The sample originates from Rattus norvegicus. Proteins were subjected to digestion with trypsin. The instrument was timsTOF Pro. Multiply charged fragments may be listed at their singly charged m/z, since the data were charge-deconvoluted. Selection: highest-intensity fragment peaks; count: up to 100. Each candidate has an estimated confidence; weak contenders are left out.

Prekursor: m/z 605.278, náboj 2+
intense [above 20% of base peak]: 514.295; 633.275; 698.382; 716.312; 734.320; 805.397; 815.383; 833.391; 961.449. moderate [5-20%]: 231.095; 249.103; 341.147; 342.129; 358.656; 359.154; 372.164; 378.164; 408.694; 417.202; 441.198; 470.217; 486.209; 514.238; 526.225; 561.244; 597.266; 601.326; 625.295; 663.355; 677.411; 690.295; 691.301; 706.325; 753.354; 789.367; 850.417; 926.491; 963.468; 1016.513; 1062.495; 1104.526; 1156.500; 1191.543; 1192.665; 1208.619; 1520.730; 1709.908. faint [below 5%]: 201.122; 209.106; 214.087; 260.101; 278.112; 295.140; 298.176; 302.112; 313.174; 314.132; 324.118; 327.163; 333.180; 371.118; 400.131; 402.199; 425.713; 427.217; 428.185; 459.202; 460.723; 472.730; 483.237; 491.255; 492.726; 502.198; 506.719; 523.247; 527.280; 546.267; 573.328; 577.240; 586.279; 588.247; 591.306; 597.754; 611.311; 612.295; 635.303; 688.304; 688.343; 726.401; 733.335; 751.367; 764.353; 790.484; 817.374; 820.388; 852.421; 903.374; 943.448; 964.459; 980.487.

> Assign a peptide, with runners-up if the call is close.
* AHYGGFTVQTE	secure, 99%

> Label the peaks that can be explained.
b7	734.320
b8	833.391
b7-H2O	716.312
b6	633.275
b8-H2O	815.383
b9	961.449
a8	805.397
b10	1062.495
y3-H2O	359.154
b5	486.209
y2	249.103
a7	706.325
b3	372.164
b8 2+	417.202
b7-H2O 2+	358.656
y10-NH3 2+	561.244
y2-H2O	231.095
b2	209.106
b9-H2O	943.448
y4-NH3	459.202
int YGG	278.112
y8-H2O	820.388
int TV	201.122
y7-NH3	764.353